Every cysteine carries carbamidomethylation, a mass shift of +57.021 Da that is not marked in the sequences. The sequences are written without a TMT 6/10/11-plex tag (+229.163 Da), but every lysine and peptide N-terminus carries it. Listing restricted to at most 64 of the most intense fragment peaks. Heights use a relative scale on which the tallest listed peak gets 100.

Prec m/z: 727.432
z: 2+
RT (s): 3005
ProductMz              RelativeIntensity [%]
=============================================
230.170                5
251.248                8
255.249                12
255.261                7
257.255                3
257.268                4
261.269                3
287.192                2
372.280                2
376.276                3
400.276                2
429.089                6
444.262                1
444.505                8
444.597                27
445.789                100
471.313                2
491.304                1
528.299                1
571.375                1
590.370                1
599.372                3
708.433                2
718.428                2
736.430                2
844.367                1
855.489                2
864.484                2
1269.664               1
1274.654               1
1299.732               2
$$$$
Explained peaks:
ion	m/z
y1 +K	376.276
y2 +D	491.304
y3 +V	590.370
y4 +Q	718.428
y5 +H	855.489
b1 +G	287.192
b2 +I	400.276
b3 +A	471.313
b4 +Q	599.372
b5 +H	736.430
b6 +Q	864.484
a2	372.280
a4	571.375
a5	708.433
tag ion	230.170
Proposed peptides:
1. GIAQHQVDK (prob. 90%)
Modified residues: only the fixed ones | Formula: C58[13C]8H110N16[15N]2O18 | Theoretical neutral mass: 1452.8455 Da | Intensity explained: 15% | Bonds covered: 8 of 8 | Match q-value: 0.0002 | From protein: N-acetyltaurine hydrolase (A0A3Q2EGX4) | Measured neutral mass: 1452.849 Da

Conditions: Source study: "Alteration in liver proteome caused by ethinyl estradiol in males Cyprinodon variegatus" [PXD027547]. Sample from Cyprinodon variegatus. The proteins were cleaved with trypsin. Spectra from LTQ Orbitrap Elite.